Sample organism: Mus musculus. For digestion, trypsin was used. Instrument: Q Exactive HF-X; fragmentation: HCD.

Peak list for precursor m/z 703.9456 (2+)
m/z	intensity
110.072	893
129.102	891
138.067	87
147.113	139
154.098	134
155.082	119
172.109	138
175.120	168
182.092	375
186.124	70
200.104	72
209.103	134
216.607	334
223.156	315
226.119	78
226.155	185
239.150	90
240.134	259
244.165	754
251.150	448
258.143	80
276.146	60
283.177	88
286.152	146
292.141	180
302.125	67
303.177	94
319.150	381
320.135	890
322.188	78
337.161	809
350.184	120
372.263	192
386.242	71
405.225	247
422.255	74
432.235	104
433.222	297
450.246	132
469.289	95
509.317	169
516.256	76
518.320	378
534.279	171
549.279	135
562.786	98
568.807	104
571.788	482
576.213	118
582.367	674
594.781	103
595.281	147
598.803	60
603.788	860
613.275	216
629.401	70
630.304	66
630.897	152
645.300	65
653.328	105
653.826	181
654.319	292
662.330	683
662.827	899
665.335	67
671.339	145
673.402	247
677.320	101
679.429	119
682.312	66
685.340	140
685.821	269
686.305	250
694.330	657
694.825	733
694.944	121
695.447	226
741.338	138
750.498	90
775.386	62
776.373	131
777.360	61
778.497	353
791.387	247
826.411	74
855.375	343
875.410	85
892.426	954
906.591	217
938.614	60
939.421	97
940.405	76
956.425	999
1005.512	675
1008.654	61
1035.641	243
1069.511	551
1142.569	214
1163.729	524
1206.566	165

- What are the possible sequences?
  VRGGVPLVKEKPK - very strong

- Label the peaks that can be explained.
  y1-H2O 129.102
y1 147.113
y2-H2O 226.155
b2-NH3 239.150
y2 244.165
y3 372.263
b5 469.289
b10-H2O++ 509.317
b10++ 518.320
b11++ 582.367
y5 629.401
b12++ 630.897
b7 679.429
prec-H2O++ 694.944
a8 750.498
b8 778.497
b9 906.591
y8 938.614
b10 1035.641
b11 1163.729
Probable second peptide in the scan: QAHLTNQYM(ox)QR, charge 2, m/z 703.34; its peaks: y1 175.120, b2 200.104, y2 303.177, b3 337.161, b4 450.246, y4 613.275, b6 665.335, y5 741.338, y6 855.375, y7 956.425, y8 1069.511, y9 1206.566